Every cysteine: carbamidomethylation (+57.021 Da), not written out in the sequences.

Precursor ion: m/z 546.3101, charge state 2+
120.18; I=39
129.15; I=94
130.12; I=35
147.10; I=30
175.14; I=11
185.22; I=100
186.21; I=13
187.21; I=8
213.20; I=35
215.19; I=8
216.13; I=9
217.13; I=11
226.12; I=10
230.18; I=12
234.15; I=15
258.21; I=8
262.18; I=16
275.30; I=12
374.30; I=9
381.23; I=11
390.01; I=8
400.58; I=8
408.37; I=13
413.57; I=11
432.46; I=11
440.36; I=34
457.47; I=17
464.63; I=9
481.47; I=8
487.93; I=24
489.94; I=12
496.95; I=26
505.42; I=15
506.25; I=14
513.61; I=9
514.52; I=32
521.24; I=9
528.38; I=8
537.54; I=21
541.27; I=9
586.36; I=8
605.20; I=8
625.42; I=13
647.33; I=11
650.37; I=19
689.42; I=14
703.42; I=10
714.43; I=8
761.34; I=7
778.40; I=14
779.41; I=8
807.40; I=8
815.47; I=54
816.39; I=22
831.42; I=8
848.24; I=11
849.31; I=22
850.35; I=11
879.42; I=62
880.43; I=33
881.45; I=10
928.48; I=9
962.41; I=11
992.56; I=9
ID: VLTQEM(ox)VKK
Posterior probability: 99%
PTMs: oxidation on M6; Elemental formula: C47H86N12O15S; Calculated monoisotopic mass: 1090.6056 Da; Matched intensity: 47%; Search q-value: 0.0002; Taxon: Escherichia coli; Neutral mass: 1090.606 Da; Residues the ladder does not order: none
Assignments:
m/z 129.15: y1-H2O
m/z 147.10: y1
m/z 185.22: a2
m/z 213.20: b2
m/z 258.21: y2-NH3
m/z 275.30: y2
m/z 374.30: y3
m/z 390.01: y6++
m/z 440.36: y7++
m/z 496.95: y8++
m/z 521.24: y4
m/z 537.54: p-H2O++
m/z 650.37: y5
m/z 761.34: y6-NH3
m/z 778.40: y6
m/z 779.41: y6 iso1
m/z 879.42: y7
m/z 880.43: y7 iso1
m/z 928.48: b8-NH3
m/z 992.56: y8

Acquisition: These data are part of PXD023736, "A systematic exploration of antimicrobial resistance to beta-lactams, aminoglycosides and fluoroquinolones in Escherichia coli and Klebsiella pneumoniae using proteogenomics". Sample origin: Escherichia coli. Sample conditions: material: cell pellet; medium: Mueller-Hinton II broth; time: overnight culture. Cleaved with trypsin. Instrument: Orbitrap Fusion Lumos (fragmentation by HCD). Expect fragment mass errors of up to 0.5 m/z.